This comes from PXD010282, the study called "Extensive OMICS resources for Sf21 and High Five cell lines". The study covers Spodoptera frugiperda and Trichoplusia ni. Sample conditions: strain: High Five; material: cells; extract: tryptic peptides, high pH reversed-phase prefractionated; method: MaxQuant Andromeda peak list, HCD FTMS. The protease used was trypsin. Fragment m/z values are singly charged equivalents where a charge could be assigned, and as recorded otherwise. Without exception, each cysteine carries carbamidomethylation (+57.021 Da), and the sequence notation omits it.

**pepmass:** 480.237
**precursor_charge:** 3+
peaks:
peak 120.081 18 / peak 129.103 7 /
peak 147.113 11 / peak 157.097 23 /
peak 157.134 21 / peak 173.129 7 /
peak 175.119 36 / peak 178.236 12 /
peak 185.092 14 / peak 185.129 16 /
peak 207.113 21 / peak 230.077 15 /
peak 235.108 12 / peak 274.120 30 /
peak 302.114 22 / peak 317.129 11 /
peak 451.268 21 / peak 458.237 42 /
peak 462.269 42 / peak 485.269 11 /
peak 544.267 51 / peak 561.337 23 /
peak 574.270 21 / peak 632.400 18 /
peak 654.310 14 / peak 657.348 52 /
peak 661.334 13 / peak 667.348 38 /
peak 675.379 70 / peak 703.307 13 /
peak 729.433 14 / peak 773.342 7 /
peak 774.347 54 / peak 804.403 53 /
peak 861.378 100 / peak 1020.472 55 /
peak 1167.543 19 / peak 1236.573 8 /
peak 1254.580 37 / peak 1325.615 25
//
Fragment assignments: {"Imm-F": 120.081, "a2+": 157.134, "y1+": 175.119, "b2+": 185.129, "y3+": 451.268, "y11-H2O++": 654.310, "y5+": 667.348, "y6+": 804.403, "y8+": 1020.472, "y9+": 1167.543, "y10-H2O+": 1236.573, "y10+": 1254.580, "y11+": 1325.615}
Proposed sequence: IASFSEHTDYIR (prob. 0.99)
Modifications: none; Explained intensity: 34%; Bond coverage: 8 of 11; Protein match: U3 small nucleolar RNA-associated protein 15 homolog (LOC113503517, A0A7E5WMH5); Position in protein: 161-172; Organism: Trichoplusia ni; Neutral mass: 1437.689 Da; Order taken from the database: S5-E6, T8-D9, Y10-I11